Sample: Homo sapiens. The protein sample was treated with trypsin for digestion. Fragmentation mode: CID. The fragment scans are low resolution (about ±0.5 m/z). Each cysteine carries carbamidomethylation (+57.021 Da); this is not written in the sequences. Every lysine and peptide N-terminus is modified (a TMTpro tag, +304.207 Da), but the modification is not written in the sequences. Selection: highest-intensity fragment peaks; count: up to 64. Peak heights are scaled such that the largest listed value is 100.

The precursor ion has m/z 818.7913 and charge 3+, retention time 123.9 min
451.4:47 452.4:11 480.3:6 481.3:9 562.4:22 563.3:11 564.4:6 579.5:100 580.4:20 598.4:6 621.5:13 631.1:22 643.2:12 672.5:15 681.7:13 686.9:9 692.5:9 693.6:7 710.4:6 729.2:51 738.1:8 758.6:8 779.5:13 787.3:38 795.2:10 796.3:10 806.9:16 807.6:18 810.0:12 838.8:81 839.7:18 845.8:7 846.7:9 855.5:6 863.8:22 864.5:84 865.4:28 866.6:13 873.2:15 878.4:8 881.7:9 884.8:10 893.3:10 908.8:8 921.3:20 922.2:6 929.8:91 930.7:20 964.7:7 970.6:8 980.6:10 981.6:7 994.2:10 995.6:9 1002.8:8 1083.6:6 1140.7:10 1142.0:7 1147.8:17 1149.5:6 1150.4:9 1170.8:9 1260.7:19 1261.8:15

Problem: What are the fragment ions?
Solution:
451.4	y1
452.4	y1 13C
562.4	y2-17
579.5	y2
580.4	y2 13C
631.1	b8^2+
672.5	b9-18^2+
681.7	b9^2+
692.5	y3
729.2	b10-18^2+
738.1	b10^2+
779.5	y4
795.2	b11^2+
838.8	b12^2+
845.8	y12^2+
864.5	b5
865.4	b5 13C
866.6	y5
873.2	b13-18^2+
929.8	b14-18^2+
980.6	y6
981.6	y6 13C
1002.8	b15^2+
1260.7	b8
1261.8	b8 13C

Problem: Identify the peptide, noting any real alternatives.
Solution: DTEDVPWITLNSSIQK (99%)

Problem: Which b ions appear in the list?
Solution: b5, b8, b9, b10, b11, b12 and b15.

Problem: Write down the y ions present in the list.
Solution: y1, y2, y3, y4, y5, y6 and y12.

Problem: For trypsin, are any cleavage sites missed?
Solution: No missed sites.

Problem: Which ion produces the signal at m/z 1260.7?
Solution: The peak at m/z 1260.7 is the ion b8, which here means the first 8 residues (DTEDVPWI), charge 1+.